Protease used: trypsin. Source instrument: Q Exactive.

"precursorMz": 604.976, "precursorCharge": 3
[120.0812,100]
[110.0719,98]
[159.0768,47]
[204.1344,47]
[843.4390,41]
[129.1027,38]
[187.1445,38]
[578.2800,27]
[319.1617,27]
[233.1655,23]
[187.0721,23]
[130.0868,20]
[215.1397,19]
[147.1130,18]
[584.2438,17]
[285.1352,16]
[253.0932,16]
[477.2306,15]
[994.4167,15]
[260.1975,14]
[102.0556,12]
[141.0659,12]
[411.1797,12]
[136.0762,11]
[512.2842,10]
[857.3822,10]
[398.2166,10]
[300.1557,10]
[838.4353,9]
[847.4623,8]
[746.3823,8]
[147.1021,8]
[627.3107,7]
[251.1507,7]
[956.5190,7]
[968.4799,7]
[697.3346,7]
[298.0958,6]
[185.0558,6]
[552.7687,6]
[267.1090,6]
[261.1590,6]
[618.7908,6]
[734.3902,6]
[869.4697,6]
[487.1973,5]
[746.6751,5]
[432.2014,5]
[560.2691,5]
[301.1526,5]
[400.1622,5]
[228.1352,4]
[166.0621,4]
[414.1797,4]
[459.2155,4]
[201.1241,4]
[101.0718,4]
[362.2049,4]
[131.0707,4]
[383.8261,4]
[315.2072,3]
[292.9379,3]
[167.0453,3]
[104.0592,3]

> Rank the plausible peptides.
DAIFLHC(+57.02)LPSFHDLK (99%)

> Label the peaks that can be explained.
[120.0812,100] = imm F
[110.0719,98] = imm H
[159.0768,47] = a2
[204.1344,47] = none
[843.4390,41] = y7
[129.1027,38] = y1-18
[187.1445,38] = none
[578.2800,27] = none
[319.1617,27] = none
[233.1655,23] = int. IF-28
[187.0721,23] = b2
[130.0868,20] = y1-17
[215.1397,19] = none
[147.1130,18] = y1
[584.2438,17] = int. PSFHD
[285.1352,16] = int. FH
[253.0932,16] = int. HD
[477.2306,15] = none
[994.4167,15] = none
[260.1975,14] = y2
[102.0556,12] = none
[141.0659,12] = none
[411.1797,12] = int. LHC(+57.02)
[136.0762,11] = none
[512.2842,10] = y4
[857.3822,10] = none
[398.2166,10] = int. FLH
[300.1557,10] = b3
[838.4353,9] = none
[847.4623,8] = none
[746.3823,8] = y6
[147.1021,8] = none
[627.3107,7] = y10^2+
[251.1507,7] = int. LH
[956.5190,7] = y8
[968.4799,7] = none
[697.3346,7] = int. PSFHDL
[298.0958,6] = int. HC(+57.02)
[185.0558,6] = none
[552.7687,6] = none
[267.1090,6] = none
[261.1590,6] = int. IF
[618.7908,6] = y10-17^2+
[734.3902,6] = none
[869.4697,6] = none
[487.1973,5] = int. SFHD
[746.6751,5] = none
[432.2014,5] = none
[560.2691,5] = none
[301.1526,5] = none
[400.1622,5] = int. FHD
[228.1352,4] = none
[166.0621,4] = none
[414.1797,4] = none
[459.2155,4] = none
[201.1241,4] = none
[101.0718,4] = none
[362.2049,4] = none
[131.0707,4] = none
[383.8261,4] = none
[315.2072,3] = none
[292.9379,3] = none
[167.0453,3] = none
[104.0592,3] = none

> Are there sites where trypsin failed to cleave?
It has none.